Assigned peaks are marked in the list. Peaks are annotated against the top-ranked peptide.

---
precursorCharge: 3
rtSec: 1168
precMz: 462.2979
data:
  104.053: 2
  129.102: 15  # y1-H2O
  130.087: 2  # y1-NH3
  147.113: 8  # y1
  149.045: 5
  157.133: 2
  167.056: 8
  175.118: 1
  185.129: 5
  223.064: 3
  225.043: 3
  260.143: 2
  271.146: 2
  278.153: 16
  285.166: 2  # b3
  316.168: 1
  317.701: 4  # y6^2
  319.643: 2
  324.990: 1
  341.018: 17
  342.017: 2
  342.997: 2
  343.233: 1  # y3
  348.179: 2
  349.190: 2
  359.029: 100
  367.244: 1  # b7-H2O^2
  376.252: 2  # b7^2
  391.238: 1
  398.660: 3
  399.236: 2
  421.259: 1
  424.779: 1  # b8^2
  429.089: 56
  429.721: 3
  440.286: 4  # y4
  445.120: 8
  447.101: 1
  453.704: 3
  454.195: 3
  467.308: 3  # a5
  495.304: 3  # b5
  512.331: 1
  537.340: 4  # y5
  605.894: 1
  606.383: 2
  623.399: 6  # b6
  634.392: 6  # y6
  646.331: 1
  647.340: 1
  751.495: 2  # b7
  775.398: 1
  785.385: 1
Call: RAGPIKKPPPPVK
Confidence: 0.90
Calculated mass: 1383.8714 Da; Explained intensity: 19%; Bonds covered: 8 of 12; Protein match: Protein PRRC2A (Prrc2a, Q7TSC1); Residues: 947-959

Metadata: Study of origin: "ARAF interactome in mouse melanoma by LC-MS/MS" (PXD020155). The specimen is from Mus musculus. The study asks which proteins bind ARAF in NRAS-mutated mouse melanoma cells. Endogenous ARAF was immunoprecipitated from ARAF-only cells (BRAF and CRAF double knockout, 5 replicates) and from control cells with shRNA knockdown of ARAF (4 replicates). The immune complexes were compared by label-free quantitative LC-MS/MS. Conditions of this sample: strain: NRAS-mutated mouse melanoma cells; material: cultured melanoma cells; medium: HAM F-12 with 10% fetal bovine serum; extract: anti-ARAF immunoprecipitation, on-bead tryptic digest. Protease for the digest: trypsin. Data were collected with HCD fragmentation on Q Exactive HF-X.